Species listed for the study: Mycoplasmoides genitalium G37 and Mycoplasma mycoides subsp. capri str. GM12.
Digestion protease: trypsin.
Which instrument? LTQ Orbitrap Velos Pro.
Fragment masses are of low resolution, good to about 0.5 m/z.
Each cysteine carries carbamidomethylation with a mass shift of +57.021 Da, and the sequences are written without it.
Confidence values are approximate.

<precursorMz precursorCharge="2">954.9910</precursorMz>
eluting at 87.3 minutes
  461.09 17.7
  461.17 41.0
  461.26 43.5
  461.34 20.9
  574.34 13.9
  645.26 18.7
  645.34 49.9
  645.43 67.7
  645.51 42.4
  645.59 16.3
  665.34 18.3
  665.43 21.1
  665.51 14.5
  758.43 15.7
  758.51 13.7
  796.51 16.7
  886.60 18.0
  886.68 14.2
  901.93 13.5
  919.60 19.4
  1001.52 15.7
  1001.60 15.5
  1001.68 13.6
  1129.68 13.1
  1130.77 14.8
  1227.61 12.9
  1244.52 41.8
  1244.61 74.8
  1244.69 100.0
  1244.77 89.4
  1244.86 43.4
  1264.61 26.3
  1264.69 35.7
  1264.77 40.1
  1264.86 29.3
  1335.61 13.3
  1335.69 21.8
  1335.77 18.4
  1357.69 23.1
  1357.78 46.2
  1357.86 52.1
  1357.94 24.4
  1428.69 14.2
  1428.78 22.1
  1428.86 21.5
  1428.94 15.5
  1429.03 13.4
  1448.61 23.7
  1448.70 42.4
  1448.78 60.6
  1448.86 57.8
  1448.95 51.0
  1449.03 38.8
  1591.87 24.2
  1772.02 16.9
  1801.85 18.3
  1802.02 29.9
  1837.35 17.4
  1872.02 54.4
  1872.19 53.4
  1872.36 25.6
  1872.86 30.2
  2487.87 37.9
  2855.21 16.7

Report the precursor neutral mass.
1907.967 Da; that is (m/z − 1.00728) times 2.

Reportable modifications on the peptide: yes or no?
No modification to report.

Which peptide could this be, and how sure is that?
GFLYAIDQDQIAIDQAK, almost certain, 99%

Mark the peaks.
461.26 -> y4; 574.34 -> y5; 645.43 -> y6; 758.43 -> y7; 886.60 -> y8; 1001.52 -> y9; 1129.68 -> y10; 1244.69 -> y11; 1357.86 -> y12; 1428.78 -> y13; 1591.87 -> y14; 796.51 -> y14^2; 665.43 -> b6; 1264.77 -> b11; 1335.69 -> b12; 1448.78 -> b13; 1227.61 -> y11-NH3

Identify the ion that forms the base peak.
m/z 1244.69 is identified as y11, representing the last 11 residues (DQDQIAIDQAK), charge 1+.